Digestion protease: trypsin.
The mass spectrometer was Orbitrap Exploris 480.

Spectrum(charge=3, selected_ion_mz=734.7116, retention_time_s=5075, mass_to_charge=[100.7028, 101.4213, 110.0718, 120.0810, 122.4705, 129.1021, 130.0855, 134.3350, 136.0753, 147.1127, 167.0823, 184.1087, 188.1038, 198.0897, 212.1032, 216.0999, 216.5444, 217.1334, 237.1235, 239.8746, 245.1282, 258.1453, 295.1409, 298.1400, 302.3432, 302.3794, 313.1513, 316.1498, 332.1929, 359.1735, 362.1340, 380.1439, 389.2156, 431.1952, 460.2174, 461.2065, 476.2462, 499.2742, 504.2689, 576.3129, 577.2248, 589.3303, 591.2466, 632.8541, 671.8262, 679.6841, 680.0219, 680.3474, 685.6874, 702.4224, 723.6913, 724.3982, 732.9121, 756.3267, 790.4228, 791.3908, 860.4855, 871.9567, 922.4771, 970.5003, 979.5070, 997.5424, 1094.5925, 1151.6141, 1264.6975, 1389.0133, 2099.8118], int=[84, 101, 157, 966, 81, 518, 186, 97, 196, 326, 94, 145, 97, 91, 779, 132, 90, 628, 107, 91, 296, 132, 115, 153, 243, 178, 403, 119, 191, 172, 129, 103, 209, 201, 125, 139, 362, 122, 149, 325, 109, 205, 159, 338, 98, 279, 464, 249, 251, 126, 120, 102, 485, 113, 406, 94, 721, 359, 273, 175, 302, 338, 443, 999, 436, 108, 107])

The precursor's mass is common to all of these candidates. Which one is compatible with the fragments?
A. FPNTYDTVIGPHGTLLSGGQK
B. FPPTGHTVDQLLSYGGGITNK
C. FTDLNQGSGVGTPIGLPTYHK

A, that is, FPNTYDTVIGPHGTLLSGGQK.

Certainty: 99%
Ion assignments: imm. H (110.07), imm. F (120.08), y1-H2O (129.10), y1-NH3 (130.09), imm. Y (136.08), y1 (147.11), internal PN-CO (184.11), internal NT-CO (188.10), internal PN (212.10), internal NT (216.10), a2 (217.13), b2 (245.13), y2-NH3 (258.15), internal PNT-H2O (295.14), internal DTV-H2O (298.14), internal PNT (313.15), internal DTV (316.15), y3 (332.19), b3 (359.17), internal TYD-H2O (362.13), internal TYD (380.14), y4 (389.22), b4 (460.22), y5 (476.25), y10²⁺ (499.27), y12²⁺ (576.31), y6 (589.33), y13²⁺ (632.85), b12²⁺ (671.83), y20³⁺ (685.69), y7 (702.42), y15-NH3²⁺ (724.40), y15²⁺ (732.91), y16²⁺ (790.42), y9 (860.49), y17²⁺ (871.96), y18²⁺ (922.48), y19-H2O²⁺ (970.50), y19²⁺ (979.51), y10 (997.54), y11 (1094.59), y12 (1151.61), y13 (1264.70)